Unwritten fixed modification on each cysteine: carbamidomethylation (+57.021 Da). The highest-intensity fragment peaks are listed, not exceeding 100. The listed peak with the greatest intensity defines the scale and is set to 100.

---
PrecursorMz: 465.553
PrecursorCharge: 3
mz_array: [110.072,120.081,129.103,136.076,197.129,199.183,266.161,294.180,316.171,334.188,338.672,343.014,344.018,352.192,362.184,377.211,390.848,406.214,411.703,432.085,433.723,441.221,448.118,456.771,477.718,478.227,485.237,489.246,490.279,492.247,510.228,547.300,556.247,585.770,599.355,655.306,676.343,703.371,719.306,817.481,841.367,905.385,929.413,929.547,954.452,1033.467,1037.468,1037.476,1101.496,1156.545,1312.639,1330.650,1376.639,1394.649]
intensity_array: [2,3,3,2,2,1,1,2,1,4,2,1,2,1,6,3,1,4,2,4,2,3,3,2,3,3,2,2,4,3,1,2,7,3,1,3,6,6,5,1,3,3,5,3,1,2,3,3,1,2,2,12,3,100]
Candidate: [Gln->pyro-Glu]-QLHKGEYDM[Oxidation]FK - 0.99
Mods: cyclisation to pyroglutamate on the N-terminus and oxidation on M9
Molecular formula: C63H91N15O19S
Intensity explained: 69%
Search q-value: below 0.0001
Residues the ladder does not order: Q1-L2, F10-K11
Fragment matches:
ion	m/z
parent	1394.649
y4	556.247
b3	362.184
b6	676.343
y5	719.306
a3	334.188
b4	490.279
y3	441.221
b8²⁺	477.718
y4-CH4SO	492.247
y1-H2O	129.103
y7	905.385
imm(F)	120.081
b9-CH4SO	1037.468
y5-CH4SO	655.306
y9²⁺	585.770
a2	197.129
b5	547.300
imm(H)	110.072
y8	1033.467
y2	294.180
b6²⁺	338.672
imm(Y)	136.076
y9³⁺	390.848

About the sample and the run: The sample analysed here came from Sus scrofa domesticus. The study compares the proteome of fresh and frozen-thawed boar spermatozoa taken from the cauda epididymis and from the ejaculate of the same boars, which differ in how well they survive freezing. Four sperm sources (fresh and frozen-thawed, epididymal and ejaculated) were quantified by SWATH with three technical replicates each. Conditions of this sample: material: spermatozoa. The digesting enzyme was trypsin. The instrument in this experiment was TripleTOF 5600.